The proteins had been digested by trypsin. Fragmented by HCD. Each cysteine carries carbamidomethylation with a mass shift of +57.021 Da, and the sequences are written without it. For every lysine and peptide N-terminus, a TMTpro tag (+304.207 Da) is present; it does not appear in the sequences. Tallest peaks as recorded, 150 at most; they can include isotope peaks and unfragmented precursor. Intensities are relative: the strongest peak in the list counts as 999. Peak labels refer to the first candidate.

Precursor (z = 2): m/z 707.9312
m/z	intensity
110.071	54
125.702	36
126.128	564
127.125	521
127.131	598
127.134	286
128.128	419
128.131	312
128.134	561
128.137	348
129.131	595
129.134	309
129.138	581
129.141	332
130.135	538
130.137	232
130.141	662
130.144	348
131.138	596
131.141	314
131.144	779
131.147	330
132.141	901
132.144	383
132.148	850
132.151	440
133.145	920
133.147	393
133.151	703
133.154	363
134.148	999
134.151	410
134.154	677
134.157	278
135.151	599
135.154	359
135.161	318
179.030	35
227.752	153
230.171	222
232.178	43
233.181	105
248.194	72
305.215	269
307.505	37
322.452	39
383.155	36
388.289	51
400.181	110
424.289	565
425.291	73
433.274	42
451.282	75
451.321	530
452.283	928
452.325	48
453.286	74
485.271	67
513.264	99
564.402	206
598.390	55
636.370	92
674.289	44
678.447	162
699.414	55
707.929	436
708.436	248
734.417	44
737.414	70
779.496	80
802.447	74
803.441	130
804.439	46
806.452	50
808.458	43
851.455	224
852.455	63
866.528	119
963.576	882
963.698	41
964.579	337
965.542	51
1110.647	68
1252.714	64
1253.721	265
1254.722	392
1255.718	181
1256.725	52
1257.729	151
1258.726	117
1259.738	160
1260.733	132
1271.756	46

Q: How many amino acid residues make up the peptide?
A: Its length is 7 residues.

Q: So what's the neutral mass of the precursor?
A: From (m/z − 1.00728) × 2 we get 1413.848 Da.

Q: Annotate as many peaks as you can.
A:
134.148,reporter
452.283,b1
133.145,reporter
132.141,reporter
963.576,y6
132.148,reporter
131.144,reporter
133.151,reporter
134.154,reporter
130.141,reporter
135.151,reporter
127.131,reporter
131.138,reporter
129.131,reporter
129.138,reporter
424.289,a1
126.128,reporter
128.134,reporter
130.135,reporter
451.321,y1
127.125,reporter
132.151,reporter
707.929,p²⁺
128.128,reporter
134.151,reporter
133.147,reporter
132.144,reporter
133.154,reporter
135.154,reporter
130.144,reporter
128.137,reporter
964.579,y6 M+1
129.141,reporter
131.147,reporter
135.161,reporter
131.141,reporter
128.131,reporter
129.134,reporter
127.134,reporter
134.157,reporter
305.215,cleaved tag
708.436,p²⁺ M+1
130.137,reporter
851.455,b5
564.402,y2
678.447,y3
866.528,y5
400.181,int PSTN
513.264,int PSTNI
636.370,b3
779.496,y4
453.286,b1 M+1
425.291,a1 M+1
737.414,b4
852.455,b5 M+1
699.414,p-NH3²⁺
452.325,y1 M+1

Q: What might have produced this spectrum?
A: FPSTNIK, 0.99